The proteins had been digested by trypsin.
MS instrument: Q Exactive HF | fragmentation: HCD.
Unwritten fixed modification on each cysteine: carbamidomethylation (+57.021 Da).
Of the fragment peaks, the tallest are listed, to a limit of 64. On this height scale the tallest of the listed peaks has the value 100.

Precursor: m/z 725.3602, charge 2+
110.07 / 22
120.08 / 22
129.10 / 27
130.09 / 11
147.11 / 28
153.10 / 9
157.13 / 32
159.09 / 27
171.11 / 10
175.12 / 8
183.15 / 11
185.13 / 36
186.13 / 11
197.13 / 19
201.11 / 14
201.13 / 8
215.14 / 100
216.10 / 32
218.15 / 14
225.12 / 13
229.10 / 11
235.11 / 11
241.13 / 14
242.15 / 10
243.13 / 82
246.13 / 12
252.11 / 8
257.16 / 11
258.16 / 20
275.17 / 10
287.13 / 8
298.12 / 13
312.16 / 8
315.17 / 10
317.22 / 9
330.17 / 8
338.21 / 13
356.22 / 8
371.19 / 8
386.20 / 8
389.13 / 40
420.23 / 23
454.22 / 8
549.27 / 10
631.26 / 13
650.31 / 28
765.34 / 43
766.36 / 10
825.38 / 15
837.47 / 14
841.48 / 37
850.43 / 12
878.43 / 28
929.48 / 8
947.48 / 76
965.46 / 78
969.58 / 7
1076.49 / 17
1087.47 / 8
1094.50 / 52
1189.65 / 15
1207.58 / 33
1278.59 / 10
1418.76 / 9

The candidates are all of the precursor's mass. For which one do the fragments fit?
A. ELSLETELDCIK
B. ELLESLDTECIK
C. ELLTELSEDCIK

Answer: B (ELLESLDTECIK). Matching b and y ions: 6 for A, 11 for B and 6 for C.

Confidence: 0.99
Identified fragments: 147.11 y1 +K, 420.23 y3 +CI, 549.27 y4 +E, 650.31 y5 +T, 765.34 y6 +D, 878.43 y7 +L, 965.46 y8 +S, 1094.50 y9 +E, 1207.58 y10 +L, 243.13 b2 +EL, 356.22 b3 +L, 129.10 y1-18, 130.09 y1-17, 1076.49 y9-18, 225.12 b2-18, 338.21 b3-18, 215.14 a2, 312.16 LES-18 internal, 330.17 LES internal